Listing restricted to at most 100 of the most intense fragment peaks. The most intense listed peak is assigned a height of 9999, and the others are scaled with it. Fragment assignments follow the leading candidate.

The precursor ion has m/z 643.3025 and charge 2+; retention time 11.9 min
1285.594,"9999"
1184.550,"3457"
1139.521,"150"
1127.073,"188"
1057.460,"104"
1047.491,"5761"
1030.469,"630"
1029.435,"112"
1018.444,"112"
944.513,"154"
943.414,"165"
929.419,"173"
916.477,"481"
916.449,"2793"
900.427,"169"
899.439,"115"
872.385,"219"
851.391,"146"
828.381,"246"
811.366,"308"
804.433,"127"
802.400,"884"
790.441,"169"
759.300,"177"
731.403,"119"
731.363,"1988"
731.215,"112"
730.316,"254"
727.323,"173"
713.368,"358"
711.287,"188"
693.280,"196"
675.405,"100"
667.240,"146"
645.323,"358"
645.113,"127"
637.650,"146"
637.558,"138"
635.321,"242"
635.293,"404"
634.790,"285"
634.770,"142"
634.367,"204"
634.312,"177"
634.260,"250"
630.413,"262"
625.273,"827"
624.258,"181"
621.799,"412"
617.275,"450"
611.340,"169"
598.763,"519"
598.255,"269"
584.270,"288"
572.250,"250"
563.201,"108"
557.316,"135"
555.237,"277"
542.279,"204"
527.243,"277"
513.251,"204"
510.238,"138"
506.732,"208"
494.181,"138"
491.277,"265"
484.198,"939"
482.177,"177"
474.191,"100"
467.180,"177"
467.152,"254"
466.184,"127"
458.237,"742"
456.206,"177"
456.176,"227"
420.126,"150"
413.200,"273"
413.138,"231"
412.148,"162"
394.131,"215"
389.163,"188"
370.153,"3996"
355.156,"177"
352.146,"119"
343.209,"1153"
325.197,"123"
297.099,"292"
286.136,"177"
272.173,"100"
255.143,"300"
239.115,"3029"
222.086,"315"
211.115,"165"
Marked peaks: y2 = 272.173; y3 = 343.209; y4 = 458.237; y7 = 731.363; y8 = 802.400; y9 = 916.449; y10 = 1047.491; y11 = 1184.550; b2 = 239.115; b3 = 370.153; b4 = 484.198; b5 = 555.237; b8 = 828.381; y2-NH3 = 255.143; y3-H2O = 325.197; y7-H2O = 713.368; y10-NH3 = 1030.469; y11-NH3++ = 584.270; b3-H2O = 352.146; b4-H2O = 466.184; b4-NH3 = 467.180; b6-H2O = 624.258; b7-H2O = 711.287; a2 = 211.115; a4 = 456.206; a5 = 527.243; parent-NH3++ = 634.790; parent = 1285.594; parent-NH3++ M+1 = 635.293
Plausible peptides:
#1 THMNASSVDAPR 99%
Formula: C51H84N18O19S | Monoisotopic mass: 1284.5881 Da | Mass error: +1.8 ppm | Share of listed intensity explained: 74% | Bonds covered: 8 of 11 | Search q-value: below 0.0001 | Organism: Brucella abortus | Precursor neutral mass: 1284.590 Da | Order not fixed by the main ion series: S6-V8, P11-R12

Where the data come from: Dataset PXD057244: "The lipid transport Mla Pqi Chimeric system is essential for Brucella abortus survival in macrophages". The material is from Brucella abortus. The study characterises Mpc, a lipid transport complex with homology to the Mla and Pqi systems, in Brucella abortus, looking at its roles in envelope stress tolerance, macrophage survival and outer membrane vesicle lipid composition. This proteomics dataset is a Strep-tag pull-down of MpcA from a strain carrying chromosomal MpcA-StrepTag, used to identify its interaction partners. Conditions of this sample: material: cell lysate; extract: Strep-tag affinity pull-down of MpcA (MagStrep XT beads). Peptides were produced with trypsin as the protease. Acquisition was done on timsTOF Pro.